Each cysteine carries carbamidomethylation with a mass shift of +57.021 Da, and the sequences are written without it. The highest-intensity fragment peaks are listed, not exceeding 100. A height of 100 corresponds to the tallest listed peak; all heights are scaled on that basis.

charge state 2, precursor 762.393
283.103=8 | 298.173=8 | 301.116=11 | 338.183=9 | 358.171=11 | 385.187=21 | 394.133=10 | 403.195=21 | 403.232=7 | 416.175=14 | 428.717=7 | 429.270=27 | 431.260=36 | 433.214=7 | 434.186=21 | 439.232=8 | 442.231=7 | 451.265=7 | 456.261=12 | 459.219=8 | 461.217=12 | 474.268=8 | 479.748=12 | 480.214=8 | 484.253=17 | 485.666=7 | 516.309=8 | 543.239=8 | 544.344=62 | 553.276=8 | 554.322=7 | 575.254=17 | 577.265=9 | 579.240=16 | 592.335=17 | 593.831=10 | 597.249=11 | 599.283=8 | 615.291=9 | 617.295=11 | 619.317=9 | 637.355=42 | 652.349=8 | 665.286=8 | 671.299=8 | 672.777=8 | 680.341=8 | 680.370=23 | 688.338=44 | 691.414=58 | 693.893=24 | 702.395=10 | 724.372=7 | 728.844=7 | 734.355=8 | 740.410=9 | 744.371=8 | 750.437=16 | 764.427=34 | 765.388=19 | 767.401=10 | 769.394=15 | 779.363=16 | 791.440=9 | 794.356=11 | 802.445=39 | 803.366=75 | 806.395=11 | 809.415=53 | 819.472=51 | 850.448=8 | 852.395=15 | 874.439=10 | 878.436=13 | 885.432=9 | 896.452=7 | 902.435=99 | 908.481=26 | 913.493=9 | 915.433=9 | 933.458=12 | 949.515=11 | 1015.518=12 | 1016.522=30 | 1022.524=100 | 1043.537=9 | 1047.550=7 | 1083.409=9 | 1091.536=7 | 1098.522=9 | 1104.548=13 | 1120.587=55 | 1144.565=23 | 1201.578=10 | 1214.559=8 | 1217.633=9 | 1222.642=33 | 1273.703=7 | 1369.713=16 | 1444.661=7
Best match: GPFTVNVEQTIYR - 99%
Formula: C69H106N18O21; Theoretical neutral mass: 1522.7780 Da; Matched intensity: 19%; Bonds covered: 9 of 12; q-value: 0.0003; Measured neutral mass: 1522.771 Da
Ions assigned: {"338.183": "y2", "385.187": "b4-H2O", "403.195": "b4", "451.265": "y3", "484.253": "b5-H2O", "599.283": "b6-NH3", "680.370": "y5", "809.415": "y6", "908.481": "y7", "1022.524": "y8", "1222.642": "y10", "1369.713": "y11"}

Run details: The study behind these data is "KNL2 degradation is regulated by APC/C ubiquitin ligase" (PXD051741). This one is from Arabidopsis thaliana. Enzymatic digestion was performed using trypsin. Mass spectrometer used: maXis.